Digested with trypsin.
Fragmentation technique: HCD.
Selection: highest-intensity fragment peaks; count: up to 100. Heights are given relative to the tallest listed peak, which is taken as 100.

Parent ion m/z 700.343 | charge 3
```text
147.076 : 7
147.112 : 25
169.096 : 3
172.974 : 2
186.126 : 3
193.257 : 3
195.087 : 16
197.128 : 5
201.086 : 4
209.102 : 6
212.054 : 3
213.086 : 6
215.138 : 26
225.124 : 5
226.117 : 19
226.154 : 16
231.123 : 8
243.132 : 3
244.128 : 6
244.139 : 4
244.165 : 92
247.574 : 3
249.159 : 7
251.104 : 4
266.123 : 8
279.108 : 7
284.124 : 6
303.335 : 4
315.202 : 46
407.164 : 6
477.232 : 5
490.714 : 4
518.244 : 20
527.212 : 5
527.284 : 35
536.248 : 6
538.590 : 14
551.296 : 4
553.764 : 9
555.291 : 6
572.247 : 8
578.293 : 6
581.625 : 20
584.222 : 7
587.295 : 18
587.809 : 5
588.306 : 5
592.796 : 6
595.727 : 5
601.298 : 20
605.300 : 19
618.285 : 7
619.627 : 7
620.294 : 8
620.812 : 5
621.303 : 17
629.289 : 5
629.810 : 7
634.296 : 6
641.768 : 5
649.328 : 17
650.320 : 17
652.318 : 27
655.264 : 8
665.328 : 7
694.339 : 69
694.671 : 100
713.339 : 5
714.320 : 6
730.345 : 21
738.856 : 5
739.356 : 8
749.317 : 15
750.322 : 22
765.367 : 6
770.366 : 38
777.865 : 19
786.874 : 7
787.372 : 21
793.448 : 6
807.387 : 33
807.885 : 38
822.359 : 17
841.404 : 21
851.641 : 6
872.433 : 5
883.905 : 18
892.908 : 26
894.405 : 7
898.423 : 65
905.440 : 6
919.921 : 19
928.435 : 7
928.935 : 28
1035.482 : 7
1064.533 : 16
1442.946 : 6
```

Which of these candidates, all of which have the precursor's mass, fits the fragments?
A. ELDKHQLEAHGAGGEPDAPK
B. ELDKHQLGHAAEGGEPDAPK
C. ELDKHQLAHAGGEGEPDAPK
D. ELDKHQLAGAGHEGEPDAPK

Answer: A (ELDKHQLEAHGAGGEPDAPK). The counts of b and y ions that match are 23 for A, 15 for B, 13 for C and 13 for D.

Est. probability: 99%
Marked peaks:
147.112 y1
169.096 int. AP
195.087 int. HG
201.086 int. EA
209.102 int. AH
213.086 int. PD
215.138 a2
225.124 b2-H2O
226.154 y2-H2O
243.132 b2
244.128 int. DK
244.165 y2
266.123 int. HQ
284.124 int. GEP
315.202 y3
518.244 y11++
527.284 y5
553.764 y12++
601.298 b10++
605.300 b5-H2O
618.285 y13++
620.812 b11-H2O++
621.303 b11-NH3++
629.810 b11++
665.328 b12++
694.339 prec-H2O+++
694.671 prec-NH3+++
713.339 y7
730.345 y15-NH3++
738.856 y15++
739.356 y15++ M+1
770.366 y8
777.865 b15-H2O++
786.874 b15++
807.387 y16++
807.885 y16++ M+1
841.404 y9
883.905 b17-H2O++
892.908 b17++
898.423 y10
919.921 b18-NH3++
928.435 b18++
928.935 y18++
1035.482 y11
1064.533 b9